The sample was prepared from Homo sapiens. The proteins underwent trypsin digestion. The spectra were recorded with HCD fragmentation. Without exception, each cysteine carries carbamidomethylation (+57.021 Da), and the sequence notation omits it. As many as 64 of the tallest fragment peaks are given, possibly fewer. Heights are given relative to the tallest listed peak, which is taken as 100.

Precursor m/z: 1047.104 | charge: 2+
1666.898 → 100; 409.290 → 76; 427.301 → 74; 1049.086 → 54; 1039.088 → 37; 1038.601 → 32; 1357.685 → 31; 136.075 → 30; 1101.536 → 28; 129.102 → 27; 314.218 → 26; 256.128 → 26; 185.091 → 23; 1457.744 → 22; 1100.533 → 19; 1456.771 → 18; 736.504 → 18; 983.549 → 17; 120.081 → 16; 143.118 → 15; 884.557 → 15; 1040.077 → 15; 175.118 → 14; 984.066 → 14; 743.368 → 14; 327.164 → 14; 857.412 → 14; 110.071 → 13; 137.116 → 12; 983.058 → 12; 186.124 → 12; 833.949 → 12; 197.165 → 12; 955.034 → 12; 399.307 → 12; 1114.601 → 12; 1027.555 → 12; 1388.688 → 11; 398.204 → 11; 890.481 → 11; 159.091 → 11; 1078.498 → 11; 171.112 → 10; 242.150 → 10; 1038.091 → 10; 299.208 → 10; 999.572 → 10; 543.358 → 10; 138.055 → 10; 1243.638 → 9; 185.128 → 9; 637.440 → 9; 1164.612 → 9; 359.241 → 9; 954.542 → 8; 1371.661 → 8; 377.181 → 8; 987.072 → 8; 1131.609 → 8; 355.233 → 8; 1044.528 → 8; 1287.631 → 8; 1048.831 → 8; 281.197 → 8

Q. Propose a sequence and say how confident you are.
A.
#1 KGKLPIVNEDDELVAIIAR 0.99

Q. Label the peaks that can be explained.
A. y15+ = 1666.898, b4-H2O+ = 409.290, b4+ = 427.301, parent-NH3++ = 1038.601, y12+ = 1357.685, b3+ = 314.218, y13+ = 1456.771, b7+ = 736.504, internal VA-CO = 143.118, y8+ = 884.557, y1+ = 175.118, y18++ = 983.058, b2+ = 186.124, y15++ = 833.949, a4+ = 399.307, y10+ = 1114.601, y16++ = 890.481, internal VA = 171.112, parent-H2O++ = 1038.091, internal GKL = 299.208, y9+ = 999.572, y5+ = 543.358, y11+ = 1243.638, internal AI = 185.128, b6+ = 637.440, y3+ = 359.241, y17++ = 954.542

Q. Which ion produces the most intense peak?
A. The ion y15+ accounts for m/z 1666.898: the last 15 residues (PIVNEDDELVAIIAR), charge 1+.

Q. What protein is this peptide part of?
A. Inosine-5'-monophosphate dehydrogenase 2 (IMPDH2, P12268), residues 206 to 224.